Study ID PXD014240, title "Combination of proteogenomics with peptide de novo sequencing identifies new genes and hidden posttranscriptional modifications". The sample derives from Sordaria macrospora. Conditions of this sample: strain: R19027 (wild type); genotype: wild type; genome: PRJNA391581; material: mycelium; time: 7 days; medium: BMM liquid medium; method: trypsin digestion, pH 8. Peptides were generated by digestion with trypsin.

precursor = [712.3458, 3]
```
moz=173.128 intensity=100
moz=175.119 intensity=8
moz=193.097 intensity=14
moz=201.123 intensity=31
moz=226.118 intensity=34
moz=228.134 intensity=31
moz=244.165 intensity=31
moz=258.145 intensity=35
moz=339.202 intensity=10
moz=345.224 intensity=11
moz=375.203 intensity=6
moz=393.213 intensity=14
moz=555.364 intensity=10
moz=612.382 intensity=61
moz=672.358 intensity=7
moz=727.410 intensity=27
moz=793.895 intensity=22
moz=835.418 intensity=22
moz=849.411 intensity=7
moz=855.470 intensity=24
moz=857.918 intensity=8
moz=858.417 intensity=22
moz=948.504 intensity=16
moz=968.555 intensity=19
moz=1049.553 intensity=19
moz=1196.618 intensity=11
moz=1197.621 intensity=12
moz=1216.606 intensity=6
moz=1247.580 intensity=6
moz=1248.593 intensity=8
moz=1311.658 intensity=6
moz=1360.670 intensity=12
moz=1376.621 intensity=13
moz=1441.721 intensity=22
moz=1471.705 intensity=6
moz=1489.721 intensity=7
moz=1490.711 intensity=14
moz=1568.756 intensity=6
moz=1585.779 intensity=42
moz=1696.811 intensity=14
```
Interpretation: SIGYPQLC[Glutathione]LQDGPLGIR
Posterior probability: 0.90
Modifications: glutathionylation on C8
Theoretical neutral mass: 2134.0187 Da
Precursor mass error: -1.5 ppm
Matched intensity: 55%
Bond coverage: 12 of 16
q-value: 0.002
Taxon: Sordaria macrospora
Residues the ladder does not order: S1-I2, P5-Q6, P13-L14, G15-I16
Annotation: 175.119 -> y1 | 345.224 -> y3 | 555.364 -> y5 | 612.382 -> y6 | 727.410 -> y7 | 855.470 -> y8 | 968.555 -> y9 | 1376.621 -> y10 | 1489.721 -> y11 | 857.918 -> y13^2 | 201.123 -> b2 | 258.145 -> b3 | 1471.705 -> y11-H2O | 1696.811 -> y13-H2O | 849.411 -> y13-NH3^2 | 173.128 -> a2 | 226.118 -> internal PQ | 339.202 -> internal PQL